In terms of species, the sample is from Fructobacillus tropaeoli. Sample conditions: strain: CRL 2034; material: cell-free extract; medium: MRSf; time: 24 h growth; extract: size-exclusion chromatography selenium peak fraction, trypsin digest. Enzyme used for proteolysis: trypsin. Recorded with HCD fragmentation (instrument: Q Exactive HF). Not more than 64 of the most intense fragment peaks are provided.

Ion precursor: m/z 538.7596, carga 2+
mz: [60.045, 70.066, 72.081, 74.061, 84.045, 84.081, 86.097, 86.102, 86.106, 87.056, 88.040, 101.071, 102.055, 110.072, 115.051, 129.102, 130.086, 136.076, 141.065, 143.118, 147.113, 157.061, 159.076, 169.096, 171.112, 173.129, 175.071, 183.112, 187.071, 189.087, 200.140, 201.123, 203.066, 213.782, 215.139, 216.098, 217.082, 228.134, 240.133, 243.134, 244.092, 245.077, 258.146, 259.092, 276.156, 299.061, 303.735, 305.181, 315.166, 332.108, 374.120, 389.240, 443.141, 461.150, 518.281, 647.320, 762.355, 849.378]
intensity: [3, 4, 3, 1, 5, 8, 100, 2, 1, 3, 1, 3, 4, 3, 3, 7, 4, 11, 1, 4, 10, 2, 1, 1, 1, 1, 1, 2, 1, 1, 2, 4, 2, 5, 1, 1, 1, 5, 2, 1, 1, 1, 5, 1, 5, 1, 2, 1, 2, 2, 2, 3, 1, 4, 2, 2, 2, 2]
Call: GGLSDEEIEK, probability 99%
Modifications: none; Molecular formula: C44H73N11O20; Monoisotopic mass: 1075.5033 Da; Mass error: +1.2 ppm; Intensity explained: 80%; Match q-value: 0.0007; From protein: Chaperone protein DnaK (dnaK, A0ABN9YJH5); Residues: 476-485; Termini: one end was not made by the enzyme; Residues whose order the peaks leave open: none
Explained peaks: 147.113 y1 +K; 276.156 y2 +E; 389.240 y3 +I; 518.281 y4 +E; 647.320 y5 +E; 762.355 y6 +D; 849.378 y7 +S; 115.051 b2 +GG; 228.134 b3 +L; 315.166 b4 +S; 129.102 y1-H2O; 130.086 y1-NH3; 258.146 y2-H2O; 87.056 a2; 200.140 a3; 143.118 int GL-CO; 171.112 int GL; 173.129 int LS-CO; 175.071 int SD-CO; 183.112 int LS-H2O; 201.123 int LS; 203.066 int SD; 215.139 int EI-CO; 217.082 int DE-CO; 243.134 int EI; 245.077 int DE; 259.092 int EE; 332.108 int SDE; 374.120 int DEE; 461.150 int SDEE; 60.045 S immonium; 84.045 E-H2O immonium; 84.081 K-NH3 immonium; 86.097 L/I immonium; 88.040 D immonium; 102.055 E immonium